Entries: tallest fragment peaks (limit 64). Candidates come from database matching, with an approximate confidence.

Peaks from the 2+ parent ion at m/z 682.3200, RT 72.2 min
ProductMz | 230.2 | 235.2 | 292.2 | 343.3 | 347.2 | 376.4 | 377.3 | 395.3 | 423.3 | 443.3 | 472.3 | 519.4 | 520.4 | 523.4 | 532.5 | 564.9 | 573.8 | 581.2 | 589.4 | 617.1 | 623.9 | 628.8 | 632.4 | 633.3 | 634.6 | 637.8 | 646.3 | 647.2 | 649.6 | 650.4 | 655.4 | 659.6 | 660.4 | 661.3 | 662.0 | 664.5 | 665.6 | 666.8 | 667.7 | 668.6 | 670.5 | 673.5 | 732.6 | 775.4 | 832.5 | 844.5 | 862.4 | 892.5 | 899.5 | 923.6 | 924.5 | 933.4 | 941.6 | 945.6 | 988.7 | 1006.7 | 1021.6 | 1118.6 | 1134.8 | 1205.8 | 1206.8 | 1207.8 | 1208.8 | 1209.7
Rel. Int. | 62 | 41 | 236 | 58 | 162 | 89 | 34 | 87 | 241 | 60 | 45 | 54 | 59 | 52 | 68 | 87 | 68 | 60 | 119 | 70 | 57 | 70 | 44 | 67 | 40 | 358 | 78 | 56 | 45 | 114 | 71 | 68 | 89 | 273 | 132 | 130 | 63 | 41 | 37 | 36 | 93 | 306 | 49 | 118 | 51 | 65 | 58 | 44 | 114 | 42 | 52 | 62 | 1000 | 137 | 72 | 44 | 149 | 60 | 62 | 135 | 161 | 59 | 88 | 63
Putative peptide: AYGMPPSASAGQNL [confident]
Elemental formula: C58H90N16O20S | Calculated mass: 1362.6238 Da | Precursor mass error: +1.2 ppm | Share of listed intensity explained: 38% | Bond coverage: 9 of 13 | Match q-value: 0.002 | Organism: Homo sapiens | Measured neutral mass: 1362.625 Da | Residues whose order the peaks leave open: A1-Y2, P6-S7, G11-Q12, N13-L14
Ions assigned:
b2: 235.2
b3: 292.2
a4: 395.3
b4: 423.3
b5: 520.4
y6: 589.4
y7: 660.4
precursor-H2O(2+): 673.5
b8: 775.4
b9: 862.4
y10-H2O: 923.6
y10-NH3: 924.5
b10: 933.4
y10: 941.6
b12: 1118.6

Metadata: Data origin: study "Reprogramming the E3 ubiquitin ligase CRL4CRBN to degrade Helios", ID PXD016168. Sample from Homo sapiens. Sample conditions: run type: fraction series; strain: Jurkat; material: cells; health: T-cell acute lymphoblastic leukemia cell line; time: 4 hours; tmt channels: vehicle (DMSO) x3, ALV1 1 µM, ALV2 1 µM; fraction: 20. Cleaved with trypsin. The mass spectrometer used was Orbitrap Fusion Lumos, with CID as the fragmentation method. Fragments were measured at unit resolution, so match them within 0.5 m/z.